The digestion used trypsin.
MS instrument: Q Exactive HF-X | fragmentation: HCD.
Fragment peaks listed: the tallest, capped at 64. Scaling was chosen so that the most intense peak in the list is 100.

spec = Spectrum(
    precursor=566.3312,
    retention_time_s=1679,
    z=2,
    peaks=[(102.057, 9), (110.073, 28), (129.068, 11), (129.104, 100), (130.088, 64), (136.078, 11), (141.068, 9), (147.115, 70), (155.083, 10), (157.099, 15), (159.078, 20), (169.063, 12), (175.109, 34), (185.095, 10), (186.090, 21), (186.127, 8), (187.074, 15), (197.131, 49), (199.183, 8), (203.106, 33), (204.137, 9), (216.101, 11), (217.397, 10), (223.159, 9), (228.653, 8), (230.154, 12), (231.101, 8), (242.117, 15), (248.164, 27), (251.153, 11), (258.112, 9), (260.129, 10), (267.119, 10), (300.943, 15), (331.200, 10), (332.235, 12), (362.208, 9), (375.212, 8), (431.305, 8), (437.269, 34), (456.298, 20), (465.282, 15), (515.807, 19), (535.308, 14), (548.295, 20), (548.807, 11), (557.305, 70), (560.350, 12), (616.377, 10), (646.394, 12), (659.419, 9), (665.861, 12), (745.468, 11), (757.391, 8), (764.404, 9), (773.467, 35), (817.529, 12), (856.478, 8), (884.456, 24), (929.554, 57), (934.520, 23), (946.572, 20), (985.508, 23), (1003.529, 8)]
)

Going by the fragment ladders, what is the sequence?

Given a precursor m/z of 566.3312 and a charge of 2+, the neutral mass equals 1130.648 Da.

y ladder, starting at 19.018 for water plus a proton, read from the C-terminus:
y1 147.115: +128.097 = K
y3 332.235: +185.120 = a gap that could be G + K
y4 431.305: +99.070 = V
y5 560.350: +129.045 = E
y6 659.419: +99.069 = V
y7 773.467: +114.048 = N
y? 929.554: +156.087 = a gap that could be R, or G + V
Mass difference, last y ion to MH+: 202.10 = tentatively T + T

In the b series, reading runs from the N-terminus and begins at a proton (1.007):
b2 203.106: +202.099 = tentatively T + T
b3 260.129: +57.023 = G

Across the two ladders, b 260.129 to the complement of y 773.467: 99.07 = V

Sequence with mass gaps: [gap 202.099]GVNVEV[gap 185.120]K.

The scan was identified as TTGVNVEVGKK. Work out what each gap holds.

TT weighs 202.095, for the gap of 202.099.
GK weighs 185.116, for the gap of 185.120.
Whole peptide: calculated 1130.630 Da, measured 1130.648.

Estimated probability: 0.99
Peak assignments: 147.115 is y(1); 332.235 is y(3); 431.305 is y(4); 560.350 is y(5); 659.419 is y(6); 773.467 is y(7); 929.554 is y(9); 465.282 is y(9)++; 515.807 is y(10)++; 203.106 is b(2); 260.129 is b(3); 129.104 is y(1)-H2O; 130.088 is y(1)-NH3; 185.095 is b(2)-H2O; 242.117 is b(3)-H2O; 175.109 is a(2); 102.057 is imm E